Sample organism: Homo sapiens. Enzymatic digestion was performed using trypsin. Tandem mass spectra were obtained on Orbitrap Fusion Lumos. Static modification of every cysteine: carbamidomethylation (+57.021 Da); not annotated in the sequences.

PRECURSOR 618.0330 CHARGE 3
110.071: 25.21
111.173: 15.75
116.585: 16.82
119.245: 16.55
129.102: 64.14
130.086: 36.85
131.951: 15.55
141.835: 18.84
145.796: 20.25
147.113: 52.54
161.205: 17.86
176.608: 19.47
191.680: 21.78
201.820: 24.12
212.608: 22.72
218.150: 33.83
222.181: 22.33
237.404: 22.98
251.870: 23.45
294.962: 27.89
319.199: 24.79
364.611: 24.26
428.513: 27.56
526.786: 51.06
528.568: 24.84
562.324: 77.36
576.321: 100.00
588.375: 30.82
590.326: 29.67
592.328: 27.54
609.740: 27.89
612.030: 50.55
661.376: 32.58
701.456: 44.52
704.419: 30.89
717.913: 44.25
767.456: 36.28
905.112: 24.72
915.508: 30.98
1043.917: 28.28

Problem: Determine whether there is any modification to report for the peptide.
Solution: No, none to report.

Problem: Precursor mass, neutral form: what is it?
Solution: In daltons, 1851.077, from (m/z − 1.00728) × 3.

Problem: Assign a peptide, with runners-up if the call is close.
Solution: {"RYVPVKGDHVIGIVTAK": 0.99}

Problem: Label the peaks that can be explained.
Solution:
576.321	b10(2+)
129.102	y1-H2O
147.113	y1
526.786	b9(2+)
612.030	precursor-H2O(3+)
701.456	y7
717.913	b13(2+)
130.086	y1-NH3
767.456	b14(2+)
218.150	y2
661.376	b12(2+)
915.508	b8
588.375	y6
110.071	H immonium
319.199	y3

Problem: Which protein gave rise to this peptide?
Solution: Exosome complex component RRP40 (EXOSC3, Q9NQT5), residues 108 to 124.

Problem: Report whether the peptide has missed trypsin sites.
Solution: missed=2; after R1 and K6.

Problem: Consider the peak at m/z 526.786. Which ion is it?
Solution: That peak, m/z 526.786, is b9(2+): the first 9 residues (RYVPVKGDH), charge 2+.